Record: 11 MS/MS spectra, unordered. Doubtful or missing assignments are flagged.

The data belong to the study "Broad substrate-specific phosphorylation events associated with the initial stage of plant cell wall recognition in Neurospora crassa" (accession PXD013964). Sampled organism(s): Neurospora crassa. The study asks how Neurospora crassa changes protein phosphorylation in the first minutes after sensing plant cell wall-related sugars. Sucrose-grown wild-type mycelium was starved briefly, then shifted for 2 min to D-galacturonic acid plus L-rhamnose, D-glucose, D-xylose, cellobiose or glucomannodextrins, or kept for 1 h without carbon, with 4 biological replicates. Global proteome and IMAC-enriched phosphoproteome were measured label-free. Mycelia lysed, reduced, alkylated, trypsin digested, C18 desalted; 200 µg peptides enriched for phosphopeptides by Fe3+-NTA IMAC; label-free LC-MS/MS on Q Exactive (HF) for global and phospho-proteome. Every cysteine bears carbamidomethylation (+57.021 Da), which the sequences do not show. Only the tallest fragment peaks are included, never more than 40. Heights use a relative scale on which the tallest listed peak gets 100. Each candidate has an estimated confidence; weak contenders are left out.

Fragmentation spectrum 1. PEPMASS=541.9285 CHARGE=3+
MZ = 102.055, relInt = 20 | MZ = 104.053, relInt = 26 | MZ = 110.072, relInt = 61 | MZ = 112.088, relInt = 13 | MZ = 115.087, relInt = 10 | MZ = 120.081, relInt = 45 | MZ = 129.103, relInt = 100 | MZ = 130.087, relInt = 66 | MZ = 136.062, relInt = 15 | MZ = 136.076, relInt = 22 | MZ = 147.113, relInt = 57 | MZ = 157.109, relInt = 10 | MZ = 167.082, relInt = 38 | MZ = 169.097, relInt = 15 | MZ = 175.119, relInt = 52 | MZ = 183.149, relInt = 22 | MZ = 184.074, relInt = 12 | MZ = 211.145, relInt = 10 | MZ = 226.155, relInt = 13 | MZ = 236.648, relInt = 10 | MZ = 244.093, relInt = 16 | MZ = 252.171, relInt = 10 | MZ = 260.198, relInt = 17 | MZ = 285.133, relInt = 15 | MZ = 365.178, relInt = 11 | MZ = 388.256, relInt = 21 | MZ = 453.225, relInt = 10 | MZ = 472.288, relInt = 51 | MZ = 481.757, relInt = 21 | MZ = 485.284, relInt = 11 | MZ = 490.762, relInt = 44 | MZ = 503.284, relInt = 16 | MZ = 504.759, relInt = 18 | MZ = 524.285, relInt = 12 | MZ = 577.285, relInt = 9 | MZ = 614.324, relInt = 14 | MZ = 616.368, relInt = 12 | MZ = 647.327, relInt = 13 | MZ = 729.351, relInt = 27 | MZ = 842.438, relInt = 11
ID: not identified
Precursor neutral mass: 1622.764 Da

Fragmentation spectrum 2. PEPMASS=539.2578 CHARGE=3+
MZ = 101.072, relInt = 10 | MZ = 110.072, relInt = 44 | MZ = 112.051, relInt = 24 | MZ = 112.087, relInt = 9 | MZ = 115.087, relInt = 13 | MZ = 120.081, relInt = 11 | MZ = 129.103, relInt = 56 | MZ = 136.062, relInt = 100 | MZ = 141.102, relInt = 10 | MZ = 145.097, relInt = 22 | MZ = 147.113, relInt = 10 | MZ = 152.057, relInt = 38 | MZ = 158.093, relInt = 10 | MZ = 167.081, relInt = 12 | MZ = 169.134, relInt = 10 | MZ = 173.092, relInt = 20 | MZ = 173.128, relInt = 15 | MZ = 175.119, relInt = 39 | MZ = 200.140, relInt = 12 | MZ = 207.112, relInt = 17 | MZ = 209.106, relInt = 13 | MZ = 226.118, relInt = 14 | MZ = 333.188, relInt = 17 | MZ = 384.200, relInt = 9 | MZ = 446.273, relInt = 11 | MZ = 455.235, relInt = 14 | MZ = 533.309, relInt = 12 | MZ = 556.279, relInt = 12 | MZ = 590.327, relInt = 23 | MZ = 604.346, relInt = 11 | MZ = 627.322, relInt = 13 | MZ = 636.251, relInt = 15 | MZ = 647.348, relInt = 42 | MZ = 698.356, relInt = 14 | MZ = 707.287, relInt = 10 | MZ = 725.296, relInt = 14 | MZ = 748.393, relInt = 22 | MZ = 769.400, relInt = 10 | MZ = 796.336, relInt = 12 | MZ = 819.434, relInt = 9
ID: no peptide assigned
Precursor neutral mass: 1614.752 Da

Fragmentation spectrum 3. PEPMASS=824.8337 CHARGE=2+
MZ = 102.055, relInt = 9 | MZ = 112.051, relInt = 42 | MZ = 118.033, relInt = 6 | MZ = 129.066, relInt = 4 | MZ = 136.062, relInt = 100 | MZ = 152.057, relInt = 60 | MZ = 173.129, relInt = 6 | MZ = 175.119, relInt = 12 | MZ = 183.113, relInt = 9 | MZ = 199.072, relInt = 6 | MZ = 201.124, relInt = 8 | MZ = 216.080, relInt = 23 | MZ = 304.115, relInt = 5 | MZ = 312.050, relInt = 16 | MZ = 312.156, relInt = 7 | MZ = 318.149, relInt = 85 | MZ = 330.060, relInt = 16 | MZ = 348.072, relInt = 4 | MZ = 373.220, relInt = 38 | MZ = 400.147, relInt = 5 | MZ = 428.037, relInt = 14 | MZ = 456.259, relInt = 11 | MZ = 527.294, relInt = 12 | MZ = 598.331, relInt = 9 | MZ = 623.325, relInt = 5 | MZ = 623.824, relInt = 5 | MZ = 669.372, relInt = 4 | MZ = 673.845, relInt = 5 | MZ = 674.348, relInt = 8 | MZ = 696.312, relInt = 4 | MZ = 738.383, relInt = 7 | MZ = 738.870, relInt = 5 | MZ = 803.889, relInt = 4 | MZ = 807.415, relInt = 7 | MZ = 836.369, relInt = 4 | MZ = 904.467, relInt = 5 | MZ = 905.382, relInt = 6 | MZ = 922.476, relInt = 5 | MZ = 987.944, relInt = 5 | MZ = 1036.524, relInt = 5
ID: LSESGGPSS[Phospho]AAAT[Phospho]PTR - possible; alternatively LSES[Phospho]GGPSSAAAT[Phospho]PTR - unlikely; alternatively LSESGGPS[Phospho]SAAAT[Phospho]PTR - unlikely; alternatively LS[Phospho]ESGGPSSAAAT[Phospho]PTR - unlikely
The doubt is over which residue is modified.
Precursor neutral mass: 1647.653 Da
Ion assignments (first sequence): 175.119 (y1) | 373.220 (y3) | 696.312 (y6) | 201.124 (b2) | 456.259 (y4-H3PO4) | 527.294 (y5-H3PO4) | 598.331 (y6-H3PO4) | 669.372 (y7-H3PO4) | 836.369 (y8-H3PO4) | 183.113 (b2-H2O) | 312.156 (b3-H2O) | 173.129 (a2) | 304.115 (internal-SES) | 102.055 (immonium E)

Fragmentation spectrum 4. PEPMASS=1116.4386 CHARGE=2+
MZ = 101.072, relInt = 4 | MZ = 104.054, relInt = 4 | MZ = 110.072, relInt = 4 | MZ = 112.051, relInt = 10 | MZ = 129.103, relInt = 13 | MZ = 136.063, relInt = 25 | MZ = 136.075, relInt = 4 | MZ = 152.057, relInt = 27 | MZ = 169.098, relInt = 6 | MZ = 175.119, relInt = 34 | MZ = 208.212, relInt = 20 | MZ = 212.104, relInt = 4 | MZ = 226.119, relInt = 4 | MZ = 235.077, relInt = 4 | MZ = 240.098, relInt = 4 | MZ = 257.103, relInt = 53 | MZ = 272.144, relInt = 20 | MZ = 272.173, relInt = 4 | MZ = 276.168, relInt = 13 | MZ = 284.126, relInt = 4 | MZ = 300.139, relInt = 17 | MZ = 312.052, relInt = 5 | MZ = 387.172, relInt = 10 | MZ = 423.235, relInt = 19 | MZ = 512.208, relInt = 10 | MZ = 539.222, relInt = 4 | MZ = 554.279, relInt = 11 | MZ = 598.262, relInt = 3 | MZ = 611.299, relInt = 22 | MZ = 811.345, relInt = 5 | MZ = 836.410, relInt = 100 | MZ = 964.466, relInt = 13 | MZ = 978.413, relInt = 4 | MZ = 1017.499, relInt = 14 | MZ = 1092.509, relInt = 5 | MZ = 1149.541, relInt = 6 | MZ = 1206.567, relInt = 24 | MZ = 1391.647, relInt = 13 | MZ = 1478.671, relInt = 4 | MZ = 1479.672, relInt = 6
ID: no confident match
Precursor neutral mass: 2230.863 Da

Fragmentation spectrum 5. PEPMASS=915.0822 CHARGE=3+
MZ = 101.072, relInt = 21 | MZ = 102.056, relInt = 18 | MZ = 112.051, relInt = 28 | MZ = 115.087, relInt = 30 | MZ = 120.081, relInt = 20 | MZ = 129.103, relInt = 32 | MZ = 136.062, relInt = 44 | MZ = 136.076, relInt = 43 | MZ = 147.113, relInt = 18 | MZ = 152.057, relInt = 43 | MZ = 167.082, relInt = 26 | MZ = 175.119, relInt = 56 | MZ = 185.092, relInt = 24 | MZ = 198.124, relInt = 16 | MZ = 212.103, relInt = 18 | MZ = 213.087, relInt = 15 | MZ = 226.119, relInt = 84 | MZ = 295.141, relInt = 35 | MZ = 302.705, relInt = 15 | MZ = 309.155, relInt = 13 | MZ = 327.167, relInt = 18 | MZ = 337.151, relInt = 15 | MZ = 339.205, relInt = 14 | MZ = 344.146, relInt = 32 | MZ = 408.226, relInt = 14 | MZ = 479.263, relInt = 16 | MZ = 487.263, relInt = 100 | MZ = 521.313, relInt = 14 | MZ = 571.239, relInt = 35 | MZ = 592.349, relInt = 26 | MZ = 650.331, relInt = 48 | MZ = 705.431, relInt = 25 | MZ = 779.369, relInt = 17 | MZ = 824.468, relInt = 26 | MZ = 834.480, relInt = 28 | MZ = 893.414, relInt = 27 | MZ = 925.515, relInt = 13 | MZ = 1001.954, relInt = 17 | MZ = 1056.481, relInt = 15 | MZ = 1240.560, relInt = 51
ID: no peptide assigned
Precursor neutral mass: 2742.225 Da

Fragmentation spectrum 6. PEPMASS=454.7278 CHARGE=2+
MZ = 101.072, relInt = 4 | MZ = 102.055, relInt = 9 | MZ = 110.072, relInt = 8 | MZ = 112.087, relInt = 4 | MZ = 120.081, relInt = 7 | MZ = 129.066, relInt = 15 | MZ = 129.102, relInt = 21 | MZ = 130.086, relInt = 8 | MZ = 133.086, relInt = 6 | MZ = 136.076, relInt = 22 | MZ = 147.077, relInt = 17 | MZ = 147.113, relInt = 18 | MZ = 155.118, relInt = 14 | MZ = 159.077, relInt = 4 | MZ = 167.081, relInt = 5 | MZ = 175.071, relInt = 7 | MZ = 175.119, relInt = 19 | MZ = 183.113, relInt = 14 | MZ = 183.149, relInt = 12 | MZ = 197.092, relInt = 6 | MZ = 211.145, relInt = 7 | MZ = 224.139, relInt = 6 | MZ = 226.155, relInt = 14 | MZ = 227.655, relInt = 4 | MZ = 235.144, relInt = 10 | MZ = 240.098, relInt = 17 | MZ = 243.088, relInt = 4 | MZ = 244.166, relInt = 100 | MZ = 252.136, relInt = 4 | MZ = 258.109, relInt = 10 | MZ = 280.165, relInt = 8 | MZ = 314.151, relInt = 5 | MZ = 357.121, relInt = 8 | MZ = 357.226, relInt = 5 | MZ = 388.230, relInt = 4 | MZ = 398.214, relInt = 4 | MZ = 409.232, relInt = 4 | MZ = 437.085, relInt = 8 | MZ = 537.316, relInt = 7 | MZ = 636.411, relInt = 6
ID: SST[Phospho]VPIPK - probable
Bonds covered: 4 of 7
Precursor neutral mass: 907.441 Da
Ion assignments: 147.113 (y1) | 244.166 (y2) | 227.655 (y4 2+) | 175.071 (b2) | 129.102 (y1-H2O) | 130.086 (y1-NH3) | 226.155 (y2-H2O) | 636.411 (y6-H3PO4) | 258.109 (b3-H3PO4) | 147.077 (a2)

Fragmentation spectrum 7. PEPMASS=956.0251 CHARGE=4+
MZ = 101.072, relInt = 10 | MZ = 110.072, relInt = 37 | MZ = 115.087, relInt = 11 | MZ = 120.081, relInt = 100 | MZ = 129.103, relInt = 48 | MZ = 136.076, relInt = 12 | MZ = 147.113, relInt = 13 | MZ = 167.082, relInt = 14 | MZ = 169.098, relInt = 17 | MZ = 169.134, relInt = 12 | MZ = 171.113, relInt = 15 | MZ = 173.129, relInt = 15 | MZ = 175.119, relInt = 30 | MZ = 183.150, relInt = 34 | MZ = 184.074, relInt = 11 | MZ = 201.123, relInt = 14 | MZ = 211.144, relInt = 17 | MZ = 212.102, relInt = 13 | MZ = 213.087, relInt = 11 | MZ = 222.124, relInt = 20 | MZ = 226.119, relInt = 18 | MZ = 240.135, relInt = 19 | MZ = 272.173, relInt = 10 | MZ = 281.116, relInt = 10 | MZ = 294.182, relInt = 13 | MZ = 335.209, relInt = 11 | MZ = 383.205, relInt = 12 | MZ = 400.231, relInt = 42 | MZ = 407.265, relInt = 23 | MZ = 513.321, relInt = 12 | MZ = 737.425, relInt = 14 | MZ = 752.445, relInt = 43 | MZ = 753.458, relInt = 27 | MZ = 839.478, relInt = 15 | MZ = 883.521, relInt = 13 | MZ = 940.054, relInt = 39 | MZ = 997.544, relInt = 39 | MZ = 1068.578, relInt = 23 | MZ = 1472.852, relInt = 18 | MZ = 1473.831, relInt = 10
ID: unidentified
Precursor neutral mass: 3820.071 Da

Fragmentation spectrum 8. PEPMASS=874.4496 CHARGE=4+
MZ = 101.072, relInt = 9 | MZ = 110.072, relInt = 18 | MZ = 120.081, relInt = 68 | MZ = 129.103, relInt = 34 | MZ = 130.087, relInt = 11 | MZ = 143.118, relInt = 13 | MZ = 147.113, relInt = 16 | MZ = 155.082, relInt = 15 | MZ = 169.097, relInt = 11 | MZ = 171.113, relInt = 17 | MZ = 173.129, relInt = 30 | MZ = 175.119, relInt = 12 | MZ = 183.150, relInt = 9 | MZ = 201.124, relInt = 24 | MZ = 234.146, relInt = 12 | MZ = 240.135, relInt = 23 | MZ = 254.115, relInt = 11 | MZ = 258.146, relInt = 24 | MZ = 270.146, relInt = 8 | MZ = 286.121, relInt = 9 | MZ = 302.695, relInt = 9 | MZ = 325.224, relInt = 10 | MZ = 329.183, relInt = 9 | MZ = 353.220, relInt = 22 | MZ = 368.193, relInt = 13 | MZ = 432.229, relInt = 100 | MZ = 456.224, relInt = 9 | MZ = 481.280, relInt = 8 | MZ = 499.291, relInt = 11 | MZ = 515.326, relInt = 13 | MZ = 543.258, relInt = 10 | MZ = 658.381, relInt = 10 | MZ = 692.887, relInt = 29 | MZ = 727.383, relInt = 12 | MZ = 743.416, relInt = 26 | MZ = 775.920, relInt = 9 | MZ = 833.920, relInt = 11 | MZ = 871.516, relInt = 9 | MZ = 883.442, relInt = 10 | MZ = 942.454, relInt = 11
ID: no peptide assigned
Precursor neutral mass: 3493.769 Da

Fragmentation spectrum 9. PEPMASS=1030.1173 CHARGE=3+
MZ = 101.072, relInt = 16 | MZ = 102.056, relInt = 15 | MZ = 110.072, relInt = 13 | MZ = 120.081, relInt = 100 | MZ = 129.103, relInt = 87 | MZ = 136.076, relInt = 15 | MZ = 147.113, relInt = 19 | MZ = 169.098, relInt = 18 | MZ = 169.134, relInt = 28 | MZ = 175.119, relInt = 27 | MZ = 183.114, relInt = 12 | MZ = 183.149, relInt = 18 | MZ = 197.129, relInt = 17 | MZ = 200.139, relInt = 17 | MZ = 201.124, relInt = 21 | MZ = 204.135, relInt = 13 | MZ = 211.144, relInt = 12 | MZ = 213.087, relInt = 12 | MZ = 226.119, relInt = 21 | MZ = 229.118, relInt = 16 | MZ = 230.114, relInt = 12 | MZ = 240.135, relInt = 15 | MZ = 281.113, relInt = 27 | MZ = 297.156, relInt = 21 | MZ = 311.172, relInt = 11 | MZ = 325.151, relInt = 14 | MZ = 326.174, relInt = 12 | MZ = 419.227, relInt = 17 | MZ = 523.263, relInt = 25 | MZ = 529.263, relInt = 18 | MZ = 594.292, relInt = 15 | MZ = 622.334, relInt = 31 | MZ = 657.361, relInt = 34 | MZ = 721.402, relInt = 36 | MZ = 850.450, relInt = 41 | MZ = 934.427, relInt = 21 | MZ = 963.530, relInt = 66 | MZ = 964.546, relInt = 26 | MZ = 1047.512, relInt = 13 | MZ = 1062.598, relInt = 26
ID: not identified
Precursor neutral mass: 3087.330 Da

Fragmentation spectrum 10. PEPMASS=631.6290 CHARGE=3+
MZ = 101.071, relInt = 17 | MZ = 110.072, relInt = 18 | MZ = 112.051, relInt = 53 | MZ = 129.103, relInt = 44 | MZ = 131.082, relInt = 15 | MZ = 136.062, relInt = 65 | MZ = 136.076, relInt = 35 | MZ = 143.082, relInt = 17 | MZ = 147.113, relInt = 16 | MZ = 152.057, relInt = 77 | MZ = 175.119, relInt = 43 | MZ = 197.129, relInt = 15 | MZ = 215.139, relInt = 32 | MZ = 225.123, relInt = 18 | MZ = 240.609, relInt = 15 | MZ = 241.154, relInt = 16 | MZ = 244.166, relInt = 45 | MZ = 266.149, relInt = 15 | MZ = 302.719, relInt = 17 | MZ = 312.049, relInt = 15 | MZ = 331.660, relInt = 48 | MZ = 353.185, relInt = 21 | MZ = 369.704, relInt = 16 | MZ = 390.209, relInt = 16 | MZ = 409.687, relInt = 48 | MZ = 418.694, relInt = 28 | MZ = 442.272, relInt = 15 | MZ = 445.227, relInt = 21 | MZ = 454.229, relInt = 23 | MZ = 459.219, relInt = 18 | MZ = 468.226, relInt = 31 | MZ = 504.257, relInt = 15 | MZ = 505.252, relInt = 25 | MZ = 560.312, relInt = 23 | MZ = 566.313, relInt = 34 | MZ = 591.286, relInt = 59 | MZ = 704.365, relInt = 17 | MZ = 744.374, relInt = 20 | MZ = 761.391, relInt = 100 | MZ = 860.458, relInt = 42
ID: RRS[Phospho]VT[Phospho]SSVVGLSNGSAR - possible; alternatively RRS[Phospho]VTSS[Phospho]VVGLSNGSAR - unlikely; alternatively RRS[Phospho]VTS[Phospho]SVVGLSNGSAR - unlikely
The doubt is over which residue is modified.
Precursor neutral mass: 1891.865 Da
Ion assignments (first sequence): 175.119 (y1) | 390.209 (y4) | 504.257 (y5) | 591.286 (y6) | 704.365 (y7) | 761.391 (y8) | 860.458 (y9) | 240.609 (b3 2+) | 744.374 (y8-NH3) | 241.154 (b4-H3PO4 2+) | 331.660 (b5-H3PO4 2+) | 418.694 (b7-H3PO4 2+) | 468.226 (b8-H3PO4 2+)

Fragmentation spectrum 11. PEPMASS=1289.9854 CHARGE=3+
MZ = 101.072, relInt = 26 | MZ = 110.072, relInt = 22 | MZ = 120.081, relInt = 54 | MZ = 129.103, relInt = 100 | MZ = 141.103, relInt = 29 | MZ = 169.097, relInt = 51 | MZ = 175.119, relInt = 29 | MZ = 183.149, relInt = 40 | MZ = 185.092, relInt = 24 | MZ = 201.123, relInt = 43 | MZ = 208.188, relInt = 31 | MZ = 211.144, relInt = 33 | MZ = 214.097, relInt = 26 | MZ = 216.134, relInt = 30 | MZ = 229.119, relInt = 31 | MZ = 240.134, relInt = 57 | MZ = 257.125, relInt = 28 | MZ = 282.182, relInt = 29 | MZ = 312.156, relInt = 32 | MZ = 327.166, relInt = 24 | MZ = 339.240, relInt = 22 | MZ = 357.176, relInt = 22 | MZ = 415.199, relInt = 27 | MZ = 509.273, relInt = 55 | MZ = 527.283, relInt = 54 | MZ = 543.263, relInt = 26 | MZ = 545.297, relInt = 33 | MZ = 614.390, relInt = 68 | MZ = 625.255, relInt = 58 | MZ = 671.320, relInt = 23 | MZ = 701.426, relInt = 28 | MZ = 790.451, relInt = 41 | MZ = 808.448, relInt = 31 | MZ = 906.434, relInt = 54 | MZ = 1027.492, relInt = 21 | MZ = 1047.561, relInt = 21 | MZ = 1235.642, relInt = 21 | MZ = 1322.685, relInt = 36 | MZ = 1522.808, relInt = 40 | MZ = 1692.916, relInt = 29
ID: unidentified
Precursor neutral mass: 3866.934 Da